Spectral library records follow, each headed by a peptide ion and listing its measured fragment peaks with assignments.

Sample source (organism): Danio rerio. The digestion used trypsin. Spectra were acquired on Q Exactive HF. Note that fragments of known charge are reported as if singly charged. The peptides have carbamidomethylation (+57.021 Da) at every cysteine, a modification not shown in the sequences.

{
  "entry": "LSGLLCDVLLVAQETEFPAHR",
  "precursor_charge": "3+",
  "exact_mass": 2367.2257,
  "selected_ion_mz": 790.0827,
  "msms": [[173.129,12,"a2"],[175.119,13,"y1"],[199.181,25,"int. LL-CO"],[200.105,8,"int. AQ"],[201.124,20,"b2"],[212.103,9],[215.352,13],[227.176,11,"int. LL"],[229.117,8],[240.135,14,"b3-H2O"],[244.166,36],[258.146,17,"b3"],[284.198,10,"int. GLL"],[289.163,9],[325.188,10],[343.236,9],[470.335,8],[480.269,25,"y4"],[550.271,8],[601.306,8],[627.337,17,"y5"],[736.437,12],[756.386,7,"y6"],[768.504,14],[771.443,14],[849.518,14],[857.429,13,"y7"],[858.437,20,"b8"],[872.492,17],[876.455,19],[881.579,11],[971.519,12,"b9"],[986.467,20,"y8"],[1084.583,9,"y19 2+"],[1092.687,100],[1114.523,16,"y9"],[1129.593,8],[1185.569,55,"y10"],[1284.631,20,"y11"],[1397.704,12,"y12"]]
}
Est. probability: 99%